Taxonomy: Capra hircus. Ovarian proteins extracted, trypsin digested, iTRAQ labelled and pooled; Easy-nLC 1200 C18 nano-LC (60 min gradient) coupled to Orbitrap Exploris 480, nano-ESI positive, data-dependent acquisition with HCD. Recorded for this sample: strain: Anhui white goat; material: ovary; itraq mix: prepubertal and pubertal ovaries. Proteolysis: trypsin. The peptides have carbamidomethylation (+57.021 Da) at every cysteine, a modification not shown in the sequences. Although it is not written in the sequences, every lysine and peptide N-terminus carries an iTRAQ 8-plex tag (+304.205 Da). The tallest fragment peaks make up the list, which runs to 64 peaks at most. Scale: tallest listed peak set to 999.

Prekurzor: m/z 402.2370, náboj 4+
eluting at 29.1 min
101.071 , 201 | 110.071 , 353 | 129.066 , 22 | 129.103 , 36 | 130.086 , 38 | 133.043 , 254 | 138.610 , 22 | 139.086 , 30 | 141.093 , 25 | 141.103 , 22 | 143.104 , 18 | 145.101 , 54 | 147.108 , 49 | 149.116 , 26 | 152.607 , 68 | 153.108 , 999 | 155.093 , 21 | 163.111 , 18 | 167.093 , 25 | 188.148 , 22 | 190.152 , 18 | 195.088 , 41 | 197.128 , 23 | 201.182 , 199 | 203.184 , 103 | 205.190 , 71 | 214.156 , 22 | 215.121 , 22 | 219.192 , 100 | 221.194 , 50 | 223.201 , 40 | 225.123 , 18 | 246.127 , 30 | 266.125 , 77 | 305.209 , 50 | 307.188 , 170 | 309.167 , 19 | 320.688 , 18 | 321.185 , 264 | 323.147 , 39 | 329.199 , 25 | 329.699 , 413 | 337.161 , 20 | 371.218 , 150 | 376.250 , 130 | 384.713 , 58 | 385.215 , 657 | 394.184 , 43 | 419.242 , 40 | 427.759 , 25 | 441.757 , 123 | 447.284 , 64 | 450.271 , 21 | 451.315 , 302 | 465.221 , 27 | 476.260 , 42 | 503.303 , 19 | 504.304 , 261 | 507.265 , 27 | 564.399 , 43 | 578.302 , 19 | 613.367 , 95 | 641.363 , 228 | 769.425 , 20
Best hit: AAGHQLCLK 99%
Molecular formula: C56[13C]14H120N20[15N]2O18S
Explained intensity: 49%
Protein match: PDZ and LIM domain protein 3 (PDLIM3, A0A8C2SDG7)
Position in protein: 71-79
Order not shown by the fragments: none
Fragment annotation:
- 101.07: imm(Q)
- 110.07: imm(H)
- 133.04: imm(C(cam))
- 266.13: internal-AGH
- 305.21: whole tag
- 321.19: b_4++
- 323.15: internal-GHQ
- 376.25: b_1
- 385.22: b_5++
- 394.18: internal-AGHQ
- 441.76: b_6++
- 447.28: b_2
- 451.32: y_1
- 504.30: b_3
- 564.40: y_2
- 613.37: a_4
- 641.36: b_4
- 769.43: b_5